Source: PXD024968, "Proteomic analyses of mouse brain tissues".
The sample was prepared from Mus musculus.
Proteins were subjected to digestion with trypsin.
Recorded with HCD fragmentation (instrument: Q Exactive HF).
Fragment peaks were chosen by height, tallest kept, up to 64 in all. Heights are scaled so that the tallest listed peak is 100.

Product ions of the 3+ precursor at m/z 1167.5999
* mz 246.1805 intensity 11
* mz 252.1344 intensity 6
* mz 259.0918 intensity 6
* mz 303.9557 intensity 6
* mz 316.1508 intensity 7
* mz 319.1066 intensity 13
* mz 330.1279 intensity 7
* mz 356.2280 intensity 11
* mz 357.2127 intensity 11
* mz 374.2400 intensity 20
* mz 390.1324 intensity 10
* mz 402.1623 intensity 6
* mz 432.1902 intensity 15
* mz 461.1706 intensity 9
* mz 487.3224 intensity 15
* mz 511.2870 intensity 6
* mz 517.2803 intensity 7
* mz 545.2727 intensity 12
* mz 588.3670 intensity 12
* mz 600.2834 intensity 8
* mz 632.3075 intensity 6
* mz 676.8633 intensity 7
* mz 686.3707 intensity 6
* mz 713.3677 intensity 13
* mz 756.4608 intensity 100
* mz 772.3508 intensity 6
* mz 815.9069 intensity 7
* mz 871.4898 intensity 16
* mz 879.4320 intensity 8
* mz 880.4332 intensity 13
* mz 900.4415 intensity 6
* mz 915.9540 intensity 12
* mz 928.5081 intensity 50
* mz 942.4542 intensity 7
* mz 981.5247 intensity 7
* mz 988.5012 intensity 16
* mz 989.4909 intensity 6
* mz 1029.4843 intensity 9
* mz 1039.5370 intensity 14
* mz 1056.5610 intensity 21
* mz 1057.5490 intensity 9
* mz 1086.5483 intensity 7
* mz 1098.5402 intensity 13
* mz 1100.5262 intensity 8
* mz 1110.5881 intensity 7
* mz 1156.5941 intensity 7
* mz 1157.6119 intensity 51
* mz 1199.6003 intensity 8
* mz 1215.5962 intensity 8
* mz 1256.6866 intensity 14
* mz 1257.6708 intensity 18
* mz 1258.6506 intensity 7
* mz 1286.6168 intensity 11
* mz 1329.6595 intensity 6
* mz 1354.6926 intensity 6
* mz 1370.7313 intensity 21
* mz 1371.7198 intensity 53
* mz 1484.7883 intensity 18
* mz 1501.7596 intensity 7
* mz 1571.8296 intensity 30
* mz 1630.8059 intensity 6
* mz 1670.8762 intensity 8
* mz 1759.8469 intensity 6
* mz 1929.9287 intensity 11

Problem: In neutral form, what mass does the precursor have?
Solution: First m/z − 1.00728, then × 3: 3499.778 Da.

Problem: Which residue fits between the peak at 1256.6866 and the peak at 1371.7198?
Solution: The match is aspartate (D): gap 115.0332, residue mass 115.0269.

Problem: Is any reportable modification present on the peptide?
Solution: Yes. The peptide carries the following: carbamidomethylation on C1.

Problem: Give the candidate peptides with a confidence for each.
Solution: C(cam)SALLSVKEPATIMEEAVSIDVTQGDPATLQVK, confident, 99%

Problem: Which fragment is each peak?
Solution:
246.1805	y2 +VK
374.2400	y3 +Q
487.3224	y4 +L
588.3670	y5 +T
756.4608	y7 +PA
871.4898	y8 +D
928.5081	y9 +G
1056.5610	y10 +Q
1157.6119	y11 +T
1256.6866	y12 +V
1371.7198	y13 +D
686.3707	y13^2
1484.7883	y14 +I
1571.8296	y15 +S
1670.8762	y16 +V
319.1066	b3 +C(cam)SA
432.1902	b4 +L
545.2727	b5 +L
632.3075	b6 +S
988.5012	b9 +VKE
1156.5941	b11 +PA
1257.6708	b12 +T
1370.7313	b13 +I
1501.7596	b14 +M
1630.8059	b15 +E
815.9069	b15^2
1759.8469	b16 +E
880.4332	b16^2
915.9540	b17^2 +A
1929.9287	b18 +V
356.2280	y3-18
357.2127	y3-17
1039.5370	y10-17
1354.6926	y13-17
1199.6003	y23-18^2
713.3677	b7-18
676.8633	b13-18^2
517.2803	a5
259.0918	internal-EE
316.1508	internal-SID
330.1279	internal-EEA
390.1324	internal-MEE
402.1623	internal-TQGD
461.1706	internal-MEEA
511.2870	internal-PATLQ

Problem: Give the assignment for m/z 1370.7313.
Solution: For m/z 1370.7313, the assignment is b13: the first 13 residues (CSALLSVKEPATI), charge 1+.

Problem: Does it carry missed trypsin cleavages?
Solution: 1; cleavage was missed after K8.

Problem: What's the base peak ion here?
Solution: The ion at m/z 756.4608 is y7, corresponding to the last 7 residues (PATLQVK), charge 1+.